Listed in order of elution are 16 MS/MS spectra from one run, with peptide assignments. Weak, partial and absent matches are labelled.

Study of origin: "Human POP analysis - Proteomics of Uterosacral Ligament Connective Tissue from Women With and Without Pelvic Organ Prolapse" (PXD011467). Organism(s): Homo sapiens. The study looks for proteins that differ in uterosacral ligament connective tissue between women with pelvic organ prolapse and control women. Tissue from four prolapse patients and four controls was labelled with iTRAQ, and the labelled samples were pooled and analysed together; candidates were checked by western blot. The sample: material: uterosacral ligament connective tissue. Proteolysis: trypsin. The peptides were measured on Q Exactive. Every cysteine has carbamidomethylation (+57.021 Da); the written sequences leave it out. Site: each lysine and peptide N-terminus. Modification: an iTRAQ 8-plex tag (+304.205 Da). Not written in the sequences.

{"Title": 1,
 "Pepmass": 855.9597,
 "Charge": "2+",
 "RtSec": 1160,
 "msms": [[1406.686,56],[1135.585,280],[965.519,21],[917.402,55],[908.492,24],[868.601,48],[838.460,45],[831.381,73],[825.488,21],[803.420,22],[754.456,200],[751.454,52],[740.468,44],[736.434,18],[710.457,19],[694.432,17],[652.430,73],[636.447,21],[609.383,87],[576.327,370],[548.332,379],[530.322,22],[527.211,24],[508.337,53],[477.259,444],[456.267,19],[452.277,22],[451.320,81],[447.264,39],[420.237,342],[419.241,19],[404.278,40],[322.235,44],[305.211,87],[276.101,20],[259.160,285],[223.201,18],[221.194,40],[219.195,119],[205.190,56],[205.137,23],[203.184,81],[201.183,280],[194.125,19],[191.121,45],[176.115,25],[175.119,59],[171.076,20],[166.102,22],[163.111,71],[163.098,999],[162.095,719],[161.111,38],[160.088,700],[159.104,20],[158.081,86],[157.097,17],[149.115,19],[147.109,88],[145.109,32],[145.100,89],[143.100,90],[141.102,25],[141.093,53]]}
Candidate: DGVP[+15.9949]GGP[+15.9949]GETGK, likely, 75%; alternatively another sequence or form, long shot, 25%
Peak assignments: 305.211 [tag ion]; 420.237 [b1]; 451.320 [y1]; 477.259 [b2]; 508.337 [y2]; 527.211 [internal P[+15.9949]GGP[+15.9949]GE]; 548.332 [a3]; 576.327 [b3]; 609.383 [y3]; 803.420 [b6]; 908.492 [y6]; 965.519 [y7]; 1135.585 [y9]

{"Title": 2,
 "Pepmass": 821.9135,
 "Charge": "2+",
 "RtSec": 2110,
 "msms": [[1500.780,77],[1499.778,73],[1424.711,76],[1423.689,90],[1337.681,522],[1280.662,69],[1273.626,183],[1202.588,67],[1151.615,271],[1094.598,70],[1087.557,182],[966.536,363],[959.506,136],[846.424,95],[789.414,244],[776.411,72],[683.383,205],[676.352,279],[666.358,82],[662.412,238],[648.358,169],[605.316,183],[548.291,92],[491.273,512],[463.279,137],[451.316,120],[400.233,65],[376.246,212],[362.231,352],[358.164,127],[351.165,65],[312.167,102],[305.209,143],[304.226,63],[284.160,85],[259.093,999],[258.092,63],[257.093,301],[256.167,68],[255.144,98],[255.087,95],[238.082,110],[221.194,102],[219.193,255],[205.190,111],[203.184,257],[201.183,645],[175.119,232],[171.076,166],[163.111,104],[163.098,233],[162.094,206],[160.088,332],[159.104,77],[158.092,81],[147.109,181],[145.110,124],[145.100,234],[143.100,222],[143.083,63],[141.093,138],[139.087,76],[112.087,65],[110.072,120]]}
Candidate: ADM[+15.9949]VETQQLMR picked at isotope +1, toss-up, 50%; alternatively another sequence or form, toss-up, 50%
Peak assignments: 112.087 [imm R-NH3]; 158.092 [y1-NH3]; 175.119 [y1]; 376.246 [b1]; 463.279 [a2]; 491.273 [b2]; 776.411 [y6]; 789.414 [precursor-CH4SO²⁺]; 1087.557 [y9-CH4SO]; 1202.588 [y10-CH4SO]

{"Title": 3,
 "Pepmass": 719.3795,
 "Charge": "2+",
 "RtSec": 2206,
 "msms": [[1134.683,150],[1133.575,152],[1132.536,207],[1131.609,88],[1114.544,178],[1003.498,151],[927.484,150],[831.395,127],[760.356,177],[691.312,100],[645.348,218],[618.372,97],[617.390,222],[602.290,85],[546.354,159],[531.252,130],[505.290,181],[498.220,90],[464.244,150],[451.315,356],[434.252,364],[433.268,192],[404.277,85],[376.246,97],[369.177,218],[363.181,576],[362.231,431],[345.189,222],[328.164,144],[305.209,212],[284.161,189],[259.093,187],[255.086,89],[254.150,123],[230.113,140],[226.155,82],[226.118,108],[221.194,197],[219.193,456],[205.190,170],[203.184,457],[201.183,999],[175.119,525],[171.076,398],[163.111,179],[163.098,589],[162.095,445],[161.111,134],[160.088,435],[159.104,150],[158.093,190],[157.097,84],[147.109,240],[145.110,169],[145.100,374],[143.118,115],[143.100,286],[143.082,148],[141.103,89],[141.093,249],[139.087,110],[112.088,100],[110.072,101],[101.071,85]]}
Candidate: EALQGVGDMGR picked at isotope +1, near certain, 99%
Formula: C52[13C]7H101N18[15N]O20S
Calculated monoisotopic mass: 1435.7396 Da
Organism: Homo sapiens
Peak assignments: 101.071 [imm Q]; 112.088 [imm R-NH3]; 158.093 [y1-NH3]; 175.119 [y1]; 305.209 [tag ion]; 363.181 [y3]; 434.252 [b1]; 505.290 [b2]; 618.372 [b3]; 691.312 [y7]; 1003.498 [y10]

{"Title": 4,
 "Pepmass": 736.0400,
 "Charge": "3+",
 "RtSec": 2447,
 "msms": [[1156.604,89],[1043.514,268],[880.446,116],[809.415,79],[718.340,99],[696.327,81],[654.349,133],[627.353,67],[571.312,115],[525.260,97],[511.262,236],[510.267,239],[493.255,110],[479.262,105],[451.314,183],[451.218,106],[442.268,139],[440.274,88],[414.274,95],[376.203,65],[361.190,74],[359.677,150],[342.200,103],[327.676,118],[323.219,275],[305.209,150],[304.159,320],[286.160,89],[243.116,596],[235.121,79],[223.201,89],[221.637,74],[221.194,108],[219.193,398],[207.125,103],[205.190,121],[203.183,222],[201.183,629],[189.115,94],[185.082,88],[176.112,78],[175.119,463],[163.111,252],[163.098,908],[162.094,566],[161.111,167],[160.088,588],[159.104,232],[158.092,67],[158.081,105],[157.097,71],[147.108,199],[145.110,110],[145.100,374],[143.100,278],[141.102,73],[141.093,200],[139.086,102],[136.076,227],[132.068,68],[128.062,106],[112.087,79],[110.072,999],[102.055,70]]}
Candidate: HEM[+15.9949]PPHIYAIADTAYR picked at isotope +1, near certain, 98%
Formula: C92[13C]7H149N26[15N]O28S
Calculated monoisotopic mass: 2204.0991 Da
Organism: Homo sapiens
Peak assignments: 102.055 [imm E]; 110.072 [imm H]; 112.087 [imm R-NH3]; 136.076 [imm Y]; 158.092 [y1-NH3]; 175.119 [y1]; 221.637 [b1²⁺]; 286.160 [b2²⁺]; 359.677 [b3²⁺]; 414.274 [a1]; 442.268 [b1]; 510.267 [y4]; 511.262 [internal PHIY]; 525.260 [b6²⁺]; 571.312 [b2]; 654.349 [b3-CH4SO]; 696.327 [y6]; 718.340 [b3]; 809.415 [y7]; 880.446 [y8]; 1043.514 [y9]; 1156.604 [y10]

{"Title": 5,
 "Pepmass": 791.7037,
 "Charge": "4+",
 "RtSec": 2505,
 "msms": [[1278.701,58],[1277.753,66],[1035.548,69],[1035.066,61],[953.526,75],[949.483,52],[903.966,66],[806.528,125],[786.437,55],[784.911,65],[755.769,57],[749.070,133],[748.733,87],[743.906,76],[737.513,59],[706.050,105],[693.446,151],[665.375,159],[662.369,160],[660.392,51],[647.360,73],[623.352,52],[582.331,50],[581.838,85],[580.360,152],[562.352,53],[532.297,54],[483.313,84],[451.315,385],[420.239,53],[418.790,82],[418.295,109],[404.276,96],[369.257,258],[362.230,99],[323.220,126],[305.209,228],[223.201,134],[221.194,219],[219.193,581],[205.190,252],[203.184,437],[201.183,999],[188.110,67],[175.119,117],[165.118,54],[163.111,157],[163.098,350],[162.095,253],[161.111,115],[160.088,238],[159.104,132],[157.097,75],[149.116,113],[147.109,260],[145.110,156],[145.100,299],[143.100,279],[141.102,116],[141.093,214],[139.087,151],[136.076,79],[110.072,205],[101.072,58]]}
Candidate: KVENEDMNKDQILLEK picked at isotope +1, likely, 75%; alternatively KVENEDMNKDQ[+0.9840]ILLEK, long shot, 15%; alternatively KVENEDMN[+0.9840]KDQILLEK, long shot, 10%
Organism: Homo sapiens
Peak assignments for the first candidate: 101.072 [imm Q]; 305.209 [tag ion]; 369.257 [b1²⁺]; 418.790 [b2²⁺]; 451.315 [y1]; 483.313 [b3²⁺]; 562.352 [y2-H2O]; 580.360 [y2]; 662.369 [b6²⁺]; 693.446 [y3]; 706.050 [b10³⁺]; 737.513 [b1]; 748.733 [b11³⁺]; 749.070 [b11³⁺ iso1]; 784.911 [b8²⁺]; 786.437 [b12³⁺]; 806.528 [y4]

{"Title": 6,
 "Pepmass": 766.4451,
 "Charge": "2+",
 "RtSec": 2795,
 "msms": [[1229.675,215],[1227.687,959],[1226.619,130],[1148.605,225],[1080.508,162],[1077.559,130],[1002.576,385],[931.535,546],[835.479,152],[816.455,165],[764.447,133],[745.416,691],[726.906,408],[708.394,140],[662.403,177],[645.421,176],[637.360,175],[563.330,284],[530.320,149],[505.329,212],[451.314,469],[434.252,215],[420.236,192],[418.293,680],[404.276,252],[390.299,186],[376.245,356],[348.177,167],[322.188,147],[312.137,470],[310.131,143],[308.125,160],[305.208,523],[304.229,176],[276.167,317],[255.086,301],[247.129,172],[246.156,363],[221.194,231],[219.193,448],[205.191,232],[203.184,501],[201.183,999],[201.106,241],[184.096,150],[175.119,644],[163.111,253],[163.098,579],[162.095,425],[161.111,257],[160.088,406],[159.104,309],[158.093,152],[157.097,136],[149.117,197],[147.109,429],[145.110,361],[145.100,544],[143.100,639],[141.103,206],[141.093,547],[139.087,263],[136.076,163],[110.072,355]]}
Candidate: PQAPATVGLAFR, very likely, 85%; alternatively another sequence or form, long shot, 15%
Formula: C63[13C]7H114N19[15N]O18
Calculated monoisotopic mass: 1530.8825 Da
Precursor mass error: -4.5 ppm
Organism: Homo sapiens
Peak assignments: 158.093 [y1-NH3]; 175.119 [y1]; 322.188 [y2]; 530.320 [b2]; 563.330 [y5]; 662.403 [y6]; 931.535 [y9]; 1002.576 [y10]

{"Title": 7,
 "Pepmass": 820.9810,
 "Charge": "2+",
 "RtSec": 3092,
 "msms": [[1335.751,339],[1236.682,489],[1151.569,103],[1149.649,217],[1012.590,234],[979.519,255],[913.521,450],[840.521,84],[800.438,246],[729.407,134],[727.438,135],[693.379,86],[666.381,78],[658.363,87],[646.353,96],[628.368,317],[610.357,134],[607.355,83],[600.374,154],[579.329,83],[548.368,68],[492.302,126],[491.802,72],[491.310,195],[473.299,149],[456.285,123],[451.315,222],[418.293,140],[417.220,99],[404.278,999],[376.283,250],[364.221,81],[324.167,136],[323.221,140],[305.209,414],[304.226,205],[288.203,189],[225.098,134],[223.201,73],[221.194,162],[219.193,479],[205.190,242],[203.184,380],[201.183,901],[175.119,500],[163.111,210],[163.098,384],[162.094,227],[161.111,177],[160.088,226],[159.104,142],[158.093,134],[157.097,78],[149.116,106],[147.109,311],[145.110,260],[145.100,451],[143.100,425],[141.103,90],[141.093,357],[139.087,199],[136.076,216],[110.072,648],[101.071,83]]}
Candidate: VSHVLAALQAGNR picked at isotope +1, near certain, 99%
Formula: C64[13C]7H122N23[15N]O20
Calculated monoisotopic mass: 1638.9472 Da
Organism: Homo sapiens
Peak assignments: 101.071 [imm Q]; 110.072 [imm H]; 158.093 [y1-NH3]; 175.119 [y1]; 324.167 [internal SHV]; 376.283 [a1]; 404.278 [b1]; 417.220 [y4]; 456.285 [b6²⁺]; 473.299 [b2-H2O]; 491.310 [b2]; 491.802 [b7²⁺]; 492.302 [b7²⁺ iso1]; 600.374 [a3]; 610.357 [b3-H2O]; 628.368 [b3]; 658.363 [y6]; 727.438 [b4]; 729.407 [y7]; 800.438 [y8]; 840.521 [b5]; 913.521 [y9]; 1012.590 [y10]; 1149.649 [y11]; 1236.682 [y12]

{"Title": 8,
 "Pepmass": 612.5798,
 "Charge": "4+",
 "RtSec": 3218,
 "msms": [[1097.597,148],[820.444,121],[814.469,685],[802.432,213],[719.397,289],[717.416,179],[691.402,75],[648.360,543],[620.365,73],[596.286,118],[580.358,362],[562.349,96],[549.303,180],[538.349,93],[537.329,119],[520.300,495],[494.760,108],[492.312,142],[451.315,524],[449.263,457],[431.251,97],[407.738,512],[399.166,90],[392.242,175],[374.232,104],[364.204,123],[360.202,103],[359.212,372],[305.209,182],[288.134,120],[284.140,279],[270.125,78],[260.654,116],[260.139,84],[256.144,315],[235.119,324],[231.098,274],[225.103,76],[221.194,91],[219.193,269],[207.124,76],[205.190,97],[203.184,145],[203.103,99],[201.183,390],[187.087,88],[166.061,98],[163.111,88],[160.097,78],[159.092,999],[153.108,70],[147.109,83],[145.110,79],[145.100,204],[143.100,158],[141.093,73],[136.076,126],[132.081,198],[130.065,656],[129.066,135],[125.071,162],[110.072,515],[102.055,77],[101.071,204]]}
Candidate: SGAQATWTELPWPHEK picked at isotope +1, near certain, 99%
Formula: C98[13C]14H168N28[15N]2O31
Calculated monoisotopic mass: 2445.2902 Da
Organism: Homo sapiens
Peak assignments: 101.071 [imm Q]; 102.055 [imm E]; 110.072 [imm H]; 129.066 [internal GA]; 159.092 [imm W]; 160.097 [imm W iso1]; 203.103 [internal TE-CO]; 207.124 [internal PH-CO]; 231.098 [internal TE]; 235.119 [internal PH]; 256.144 [internal PW-CO]; 260.139 [internal TW-CO]; 270.125 [internal TW-H2O]; 284.140 [internal PW]; 288.134 [internal TW]; 305.209 [tag ion]; 359.212 [y3²⁺]; 392.242 [b1]; 407.738 [y4²⁺]; 431.251 [b2-H2O]; 449.263 [b2]; 451.315 [y1]; 520.300 [b3]; 549.303 [y6²⁺]; 562.349 [y2-H2O]; 580.358 [y2]; 620.365 [a4]; 648.360 [b4]; 691.402 [a5]; 717.416 [y3]; 719.397 [b5]; 802.432 [b6-H2O]; 814.469 [y4]; 820.444 [b6]; 1097.597 [y6]

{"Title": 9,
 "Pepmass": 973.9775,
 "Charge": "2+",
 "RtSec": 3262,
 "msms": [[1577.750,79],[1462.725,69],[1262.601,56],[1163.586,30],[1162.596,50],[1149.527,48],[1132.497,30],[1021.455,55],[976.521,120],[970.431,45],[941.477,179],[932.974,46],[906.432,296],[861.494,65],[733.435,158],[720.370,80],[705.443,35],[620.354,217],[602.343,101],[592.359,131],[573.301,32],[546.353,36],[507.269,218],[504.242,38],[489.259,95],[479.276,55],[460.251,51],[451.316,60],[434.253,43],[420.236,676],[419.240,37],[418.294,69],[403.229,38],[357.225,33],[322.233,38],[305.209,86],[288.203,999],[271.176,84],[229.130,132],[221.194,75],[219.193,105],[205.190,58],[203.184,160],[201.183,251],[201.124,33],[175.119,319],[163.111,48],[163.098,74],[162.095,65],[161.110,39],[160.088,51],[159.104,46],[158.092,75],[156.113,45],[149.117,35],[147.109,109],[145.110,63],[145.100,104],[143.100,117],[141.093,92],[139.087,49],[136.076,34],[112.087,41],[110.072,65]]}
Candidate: DSLLQDGEFSM[+15.9949]DLR picked at isotope +1, near certain, 99%
Formula: C75[13C]7H132N21[15N]O30S
Calculated monoisotopic mass: 1944.9406 Da
Organism: Homo sapiens
Peak assignments: 112.087 [imm R-NH3]; 158.092 [y1-NH3]; 175.119 [y1]; 201.124 [internal SL]; 271.176 [y2-NH3]; 288.203 [y2]; 403.229 [y3]; 420.236 [b1]; 479.276 [a2]; 489.259 [b2-H2O]; 507.269 [b2]; 573.301 [y5-CH4SO]; 592.359 [a3]; 602.343 [b3-H2O]; 620.354 [b3]; 705.443 [a4]; 720.370 [y6-CH4SO]; 733.435 [b4]; 861.494 [b5]; 906.432 [y8-CH4SO]; 941.477 [precursor-CH4SO²⁺]; 970.431 [y8]; 976.521 [b6]; 1021.455 [y9-CH4SO]; 1162.596 [b8]; 1262.601 [y11-CH4SO]

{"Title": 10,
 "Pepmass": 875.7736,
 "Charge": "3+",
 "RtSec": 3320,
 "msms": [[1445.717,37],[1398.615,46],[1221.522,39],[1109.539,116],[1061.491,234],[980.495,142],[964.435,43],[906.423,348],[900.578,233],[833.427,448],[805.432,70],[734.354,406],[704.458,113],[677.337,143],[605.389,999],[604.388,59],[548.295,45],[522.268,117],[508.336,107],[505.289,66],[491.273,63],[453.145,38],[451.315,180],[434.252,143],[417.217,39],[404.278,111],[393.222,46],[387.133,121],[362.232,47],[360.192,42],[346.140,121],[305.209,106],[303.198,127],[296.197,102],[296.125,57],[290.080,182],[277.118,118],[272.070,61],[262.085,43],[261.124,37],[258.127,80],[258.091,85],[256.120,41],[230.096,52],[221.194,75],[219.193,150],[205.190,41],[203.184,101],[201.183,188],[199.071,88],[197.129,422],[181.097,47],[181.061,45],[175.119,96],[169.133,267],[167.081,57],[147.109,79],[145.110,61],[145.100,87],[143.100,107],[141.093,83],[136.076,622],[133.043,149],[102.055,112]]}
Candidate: EAGDGVFECEYYPVVPGK picked at isotope +1, near certain, 99%
Formula: C105[13C]14H178N26[15N]2O36S
Calculated monoisotopic mass: 2623.3090 Da
Organism: Homo sapiens
Peak assignments: 102.055 [imm E]; 133.043 [imm C(cam)]; 136.076 [imm Y]; 169.133 [internal PV-CO]; 197.129 [internal PV]; 261.124 [internal YP]; 262.085 [internal EC-CO]; 272.070 [internal EC-H2O]; 277.118 [internal FE]; 290.080 [internal EC]; 296.197 [internal PVV]; 303.198 [y3²⁺]; 305.209 [tag ion]; 360.192 [internal YPV]; 434.252 [b1]; 451.315 [y1]; 453.145 [internal CEY]; 505.289 [b2]; 508.336 [y2]; 605.389 [y3]; 677.337 [b4]; 704.458 [y4]; 734.354 [b5]; 805.432 [a6]; 833.427 [b6]; 900.578 [y6]; 980.495 [b7]; 1109.539 [b8]; 1398.615 [b10]

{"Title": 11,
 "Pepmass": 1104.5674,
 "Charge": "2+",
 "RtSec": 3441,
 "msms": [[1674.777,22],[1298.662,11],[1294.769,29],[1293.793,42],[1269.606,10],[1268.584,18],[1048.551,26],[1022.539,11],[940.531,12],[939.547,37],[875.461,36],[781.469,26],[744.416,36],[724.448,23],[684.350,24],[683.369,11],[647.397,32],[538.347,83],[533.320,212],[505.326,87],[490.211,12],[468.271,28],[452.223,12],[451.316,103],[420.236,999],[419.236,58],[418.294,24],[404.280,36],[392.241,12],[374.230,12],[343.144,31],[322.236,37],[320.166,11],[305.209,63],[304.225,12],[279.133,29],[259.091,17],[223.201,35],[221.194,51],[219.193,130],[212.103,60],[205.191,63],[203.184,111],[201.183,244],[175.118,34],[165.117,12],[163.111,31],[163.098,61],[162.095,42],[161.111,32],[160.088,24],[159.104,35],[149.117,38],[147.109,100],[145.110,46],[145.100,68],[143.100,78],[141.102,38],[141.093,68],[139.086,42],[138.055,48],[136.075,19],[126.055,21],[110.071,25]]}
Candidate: DIPNMFMDSAGSVSK picked at isotope +1, near certain, 99%
Formula: C81[13C]14H155N23[15N]2O30S2
Calculated monoisotopic mass: 2206.1223 Da
Organism: Homo sapiens
Peak assignments: 212.103 [internal PN]; 305.209 [tag ion]; 343.144 [internal PNM]; 392.241 [a1]; 420.236 [b1]; 451.316 [y1]; 490.211 [internal PNMF]; 505.326 [a2]; 533.320 [b2]; 538.347 [y2]; 724.448 [y4]; 744.416 [b4]; 781.469 [y5]; 875.461 [b5]; 939.547 [y7]; 1268.584 [b8]

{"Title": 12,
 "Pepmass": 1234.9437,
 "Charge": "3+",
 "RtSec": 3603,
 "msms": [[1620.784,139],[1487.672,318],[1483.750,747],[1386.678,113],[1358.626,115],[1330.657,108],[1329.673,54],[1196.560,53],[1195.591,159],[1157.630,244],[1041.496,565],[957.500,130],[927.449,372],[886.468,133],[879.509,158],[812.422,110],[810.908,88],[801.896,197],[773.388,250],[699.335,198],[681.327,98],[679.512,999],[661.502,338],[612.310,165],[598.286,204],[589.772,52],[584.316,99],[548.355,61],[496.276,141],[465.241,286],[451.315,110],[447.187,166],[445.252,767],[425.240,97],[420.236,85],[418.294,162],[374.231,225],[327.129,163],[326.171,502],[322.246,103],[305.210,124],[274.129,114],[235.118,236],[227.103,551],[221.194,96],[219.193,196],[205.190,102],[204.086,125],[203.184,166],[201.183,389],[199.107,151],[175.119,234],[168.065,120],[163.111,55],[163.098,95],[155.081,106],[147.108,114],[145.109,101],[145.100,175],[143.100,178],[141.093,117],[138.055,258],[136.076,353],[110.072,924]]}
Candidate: CFSIDNPGYEPEVVAVHPGGDTVAIGGVDGNVR picked at isotope +1, near certain, 99%
Formula: C154[13C]7H249N44[15N]O53S
Calculated monoisotopic mass: 3700.8098 Da
Organism: Homo sapiens
Peak assignments: 110.072 [imm H]; 136.076 [imm Y]; 155.081 [internal PG]; 175.119 [y1]; 199.107 [internal EP-CO]; 227.103 [internal EP]; 235.118 [internal HP]; 305.210 [tag ion]; 326.171 [internal PEV]; 327.129 [internal DNP]; 425.240 [internal PEVV]; 445.252 [y4]; 447.187 [internal PGYE]; 465.241 [b1]; 496.276 [internal PEVVA]; 584.316 [a2]; 612.310 [b2]; 681.327 [b3-H2O]; 699.335 [b3]; 773.388 [y8]; 801.896 [y17-H2O²⁺]; 810.908 [y17²⁺]; 812.422 [b4]; 886.468 [y9]; 927.449 [b5]; 957.500 [y10]; 1041.496 [b6]; 1157.630 [y12]; 1195.591 [b8]; 1329.673 [y14]; 1358.626 [b9]; 1386.678 [y15]; 1483.750 [y16]; 1487.672 [b10]; 1620.784 [y17]

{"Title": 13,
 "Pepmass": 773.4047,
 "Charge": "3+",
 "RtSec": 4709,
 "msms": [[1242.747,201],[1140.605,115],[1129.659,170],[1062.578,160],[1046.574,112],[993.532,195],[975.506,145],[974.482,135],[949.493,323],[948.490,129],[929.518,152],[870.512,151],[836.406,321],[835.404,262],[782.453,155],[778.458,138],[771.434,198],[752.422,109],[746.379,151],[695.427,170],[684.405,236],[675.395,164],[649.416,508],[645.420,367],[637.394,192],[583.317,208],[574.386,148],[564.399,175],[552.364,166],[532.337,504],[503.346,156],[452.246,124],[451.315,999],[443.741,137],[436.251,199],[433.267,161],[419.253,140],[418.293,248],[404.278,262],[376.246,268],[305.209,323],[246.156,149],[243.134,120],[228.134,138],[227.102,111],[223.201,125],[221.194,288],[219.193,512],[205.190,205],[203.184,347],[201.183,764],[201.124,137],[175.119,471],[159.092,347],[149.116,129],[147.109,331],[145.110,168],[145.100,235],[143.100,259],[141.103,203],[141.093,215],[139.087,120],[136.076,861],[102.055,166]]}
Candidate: M[+15.9949]GPTELLIEMEDWK picked at isotope +2, likely, 80%; alternatively MGP[+15.9949]TELLIEMEDWK picked at isotope +2, long shot, 15%
Organism: Homo sapiens
Peak assignments for the first candidate: 102.055 [imm E]; 159.092 [imm W]; 305.209 [tag ion]; 451.315 [y1]; 452.246 [b1]; 637.394 [y2]; 752.422 [y3]; 836.406 [b5]; 949.493 [b6]; 1062.578 [b7]

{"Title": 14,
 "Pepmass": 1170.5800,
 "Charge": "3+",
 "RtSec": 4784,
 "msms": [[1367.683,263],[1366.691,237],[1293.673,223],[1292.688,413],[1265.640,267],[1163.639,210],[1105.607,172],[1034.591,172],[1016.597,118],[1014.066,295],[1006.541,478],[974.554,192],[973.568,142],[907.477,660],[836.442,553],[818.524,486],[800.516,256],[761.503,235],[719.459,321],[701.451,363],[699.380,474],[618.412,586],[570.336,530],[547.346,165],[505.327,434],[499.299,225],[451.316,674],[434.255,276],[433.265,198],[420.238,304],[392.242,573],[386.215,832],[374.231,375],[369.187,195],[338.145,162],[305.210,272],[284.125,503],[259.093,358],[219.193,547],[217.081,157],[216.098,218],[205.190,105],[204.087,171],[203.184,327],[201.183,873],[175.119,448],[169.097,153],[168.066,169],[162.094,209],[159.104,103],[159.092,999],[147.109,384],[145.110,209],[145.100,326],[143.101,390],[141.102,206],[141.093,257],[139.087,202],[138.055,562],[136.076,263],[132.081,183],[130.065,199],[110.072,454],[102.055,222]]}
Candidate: SILTVSEEEWNTGETYTCVVAHEALPNR, near certain, 99%
Formula: C145[13C]7H237N40[15N]O52S
Calculated monoisotopic mass: 3508.7087 Da
Precursor mass error: +2.7 ppm
Organism: Homo sapiens
Peak assignments: 102.055 [imm E]; 110.072 [imm H]; 136.076 [imm Y]; 159.092 [imm W]; 175.119 [y1]; 216.098 [internal NT]; 217.081 [internal SE]; 259.093 [internal EE]; 305.210 [tag ion]; 338.145 [internal AHE]; 369.187 [y3-NH3]; 386.215 [y3]; 392.242 [b1]; 499.299 [y4]; 505.327 [b2]; 570.336 [y5]; 618.412 [b3]; 699.380 [y6]; 701.451 [b4-H2O]; 719.459 [b4]; 800.516 [b5-H2O]; 818.524 [b5]; 836.442 [y7]; 907.477 [y8]; 1006.541 [y9]; 1016.597 [b7-H2O]; 1034.591 [b7]; 1105.607 [y10]; 1163.639 [b8]; 1265.640 [y11]; 1292.688 [b9]; 1366.691 [y12]; 1367.683 [y12 iso1]

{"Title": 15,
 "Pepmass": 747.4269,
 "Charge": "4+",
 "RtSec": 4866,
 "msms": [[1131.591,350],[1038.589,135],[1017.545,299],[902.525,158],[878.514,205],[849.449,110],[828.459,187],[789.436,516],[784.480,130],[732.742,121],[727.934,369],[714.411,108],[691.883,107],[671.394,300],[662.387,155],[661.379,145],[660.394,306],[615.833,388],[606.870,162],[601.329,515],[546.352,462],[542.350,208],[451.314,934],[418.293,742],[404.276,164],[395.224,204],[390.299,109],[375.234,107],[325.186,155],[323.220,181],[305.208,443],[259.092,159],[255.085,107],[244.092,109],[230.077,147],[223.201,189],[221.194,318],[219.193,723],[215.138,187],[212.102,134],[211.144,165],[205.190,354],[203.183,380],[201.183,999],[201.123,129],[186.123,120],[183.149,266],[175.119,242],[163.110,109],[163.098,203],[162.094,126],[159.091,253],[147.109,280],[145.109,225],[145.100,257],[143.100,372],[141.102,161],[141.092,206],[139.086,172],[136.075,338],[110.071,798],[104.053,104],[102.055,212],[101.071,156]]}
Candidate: LQNELDNVSTLLEEAEKK picked at isotope +1, near certain, 99%
Formula: C109[13C]21H221N32[15N]3O43
Calculated monoisotopic mass: 2984.6798 Da
Organism: Homo sapiens
Peak assignments: 101.071 [imm Q]; 102.055 [imm E]; 305.208 [tag ion]; 390.299 [a1]; 418.293 [b1]; 451.314 [y1]; 542.350 [y4²⁺]; 546.352 [b2]; 606.870 [y5²⁺]; 660.394 [b3]; 662.387 [y6-H2O²⁺]; 671.394 [y6²⁺]; 727.934 [y7²⁺]; 784.480 [y8²⁺]; 789.436 [b4]; 878.514 [y10²⁺]; 902.525 [b5]; 1017.545 [b6]; 1131.591 [b7]

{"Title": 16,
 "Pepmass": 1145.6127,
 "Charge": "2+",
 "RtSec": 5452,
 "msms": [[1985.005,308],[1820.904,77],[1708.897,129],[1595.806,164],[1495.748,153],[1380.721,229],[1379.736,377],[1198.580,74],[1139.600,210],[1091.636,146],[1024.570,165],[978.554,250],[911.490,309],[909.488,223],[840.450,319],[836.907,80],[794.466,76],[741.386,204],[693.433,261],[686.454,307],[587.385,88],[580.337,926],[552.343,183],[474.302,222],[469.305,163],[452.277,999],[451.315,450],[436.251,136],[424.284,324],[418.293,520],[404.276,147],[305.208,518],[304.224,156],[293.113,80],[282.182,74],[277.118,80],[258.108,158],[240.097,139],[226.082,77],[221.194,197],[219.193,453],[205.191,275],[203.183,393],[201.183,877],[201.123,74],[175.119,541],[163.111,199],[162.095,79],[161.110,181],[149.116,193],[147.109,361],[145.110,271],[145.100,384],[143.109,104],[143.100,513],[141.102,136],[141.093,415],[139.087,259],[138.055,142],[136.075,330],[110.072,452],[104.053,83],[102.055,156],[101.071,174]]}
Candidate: FQLTDCQIYEVLSVIR picked at isotope +2, very likely, 90%; alternatively FQLTDCQ[+0.9840]IYEVLSVIR picked at isotope +1, long shot, 10%
Formula: C96[13C]7H166N25[15N]O30S
Calculated monoisotopic mass: 2287.2189 Da
Organism: Homo sapiens
Peak assignments for the first candidate: 101.071 [imm Q]; 102.055 [imm E]; 136.075 [imm Y]; 175.119 [y1]; 424.284 [a1]; 452.277 [b1]; 474.302 [y4]; 552.343 [a2]; 580.337 [b2]; 587.385 [y5]; 686.454 [y6]; 693.433 [b3]; 794.466 [b4]; 909.488 [b5]; 978.554 [y8]; 1091.636 [y9]; 1379.736 [y11]; 1595.806 [y13]; 1708.897 [y14]